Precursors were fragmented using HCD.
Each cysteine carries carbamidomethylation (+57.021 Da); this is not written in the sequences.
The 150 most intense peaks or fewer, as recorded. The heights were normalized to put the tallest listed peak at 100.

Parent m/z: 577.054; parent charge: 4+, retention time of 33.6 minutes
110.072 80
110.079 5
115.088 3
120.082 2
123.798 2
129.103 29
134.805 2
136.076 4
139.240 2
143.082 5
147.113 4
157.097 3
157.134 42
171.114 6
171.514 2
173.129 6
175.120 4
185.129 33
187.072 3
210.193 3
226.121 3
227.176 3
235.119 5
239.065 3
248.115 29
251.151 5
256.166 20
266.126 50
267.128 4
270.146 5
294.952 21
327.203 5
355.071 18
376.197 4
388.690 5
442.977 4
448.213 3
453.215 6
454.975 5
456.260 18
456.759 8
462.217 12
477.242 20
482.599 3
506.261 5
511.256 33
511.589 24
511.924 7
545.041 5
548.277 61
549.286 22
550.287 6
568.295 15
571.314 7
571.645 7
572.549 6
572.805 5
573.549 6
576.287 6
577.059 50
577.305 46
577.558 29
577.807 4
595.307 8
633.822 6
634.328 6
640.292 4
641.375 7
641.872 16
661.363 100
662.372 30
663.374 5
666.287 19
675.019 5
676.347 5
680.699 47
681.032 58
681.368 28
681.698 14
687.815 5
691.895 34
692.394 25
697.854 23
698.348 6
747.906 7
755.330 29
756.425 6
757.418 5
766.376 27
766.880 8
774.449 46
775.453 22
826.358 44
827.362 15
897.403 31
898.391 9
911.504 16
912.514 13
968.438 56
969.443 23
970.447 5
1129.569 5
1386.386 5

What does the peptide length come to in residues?
22 residues in total.

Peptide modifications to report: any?
No, none to report.

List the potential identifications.
* GAHPTSDKETSVALHLIATNSR - confident, 99%

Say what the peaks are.
110.072,imm H
157.134,int. AL-28
171.114,int. VA
175.120,y1
185.129,int. AL
227.176,int. LI
235.119,int. HP
248.115,b3-18
251.151,int. LH
266.126,b3
267.128,b3+i
376.197,y3
388.690,b8-18^2
453.215,b9-18^2
456.260,y8^2
456.759,y8^2+i
462.217,b9^2
477.242,y4
511.256,b15^3
511.589,b15^3+i
511.924,b15^3+2i
545.041,y20^4
548.277,y5
572.549,p-18^4
572.805,p-17^4
577.059,p^4
641.375,y12^2
661.363,y6
662.372,y6+i
663.374,y6+2i
666.287,b7
680.699,y19^3
681.032,y19^3+i
681.368,y19^3+2i
681.698,y19^3+3i
691.895,y13^2
692.394,y13^2+i
697.854,b14^2
747.906,y14-17^2
756.425,y14^2
757.418,y7-17
766.376,b15^2
766.880,b15^2+i
774.449,y7
775.453,y7+i
911.504,y8
912.514,y8+i